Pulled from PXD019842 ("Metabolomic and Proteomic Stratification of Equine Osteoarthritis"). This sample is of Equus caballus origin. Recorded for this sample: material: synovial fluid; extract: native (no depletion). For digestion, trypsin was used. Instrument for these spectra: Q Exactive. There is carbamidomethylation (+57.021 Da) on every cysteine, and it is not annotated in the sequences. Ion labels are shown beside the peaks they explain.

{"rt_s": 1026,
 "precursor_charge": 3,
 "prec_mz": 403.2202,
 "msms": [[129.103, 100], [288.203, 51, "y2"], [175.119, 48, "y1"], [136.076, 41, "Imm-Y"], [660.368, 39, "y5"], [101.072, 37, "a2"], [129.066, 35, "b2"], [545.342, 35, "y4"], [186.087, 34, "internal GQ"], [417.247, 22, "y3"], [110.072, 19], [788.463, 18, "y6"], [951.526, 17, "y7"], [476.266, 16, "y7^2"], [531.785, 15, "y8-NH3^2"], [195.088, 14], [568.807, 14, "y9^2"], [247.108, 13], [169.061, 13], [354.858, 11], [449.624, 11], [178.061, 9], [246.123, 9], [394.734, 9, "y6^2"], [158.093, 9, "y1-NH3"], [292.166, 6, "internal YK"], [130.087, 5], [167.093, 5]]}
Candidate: AGQYKDKELR
Estimated probability: 99%
Modifications: none; Precursor mass error: +2.6 ppm; Intensity explained: 68%; Source protein: Complement C3 (C3, A0A9L0RG95); Location: 755-764; Observed mass: 1206.639 Da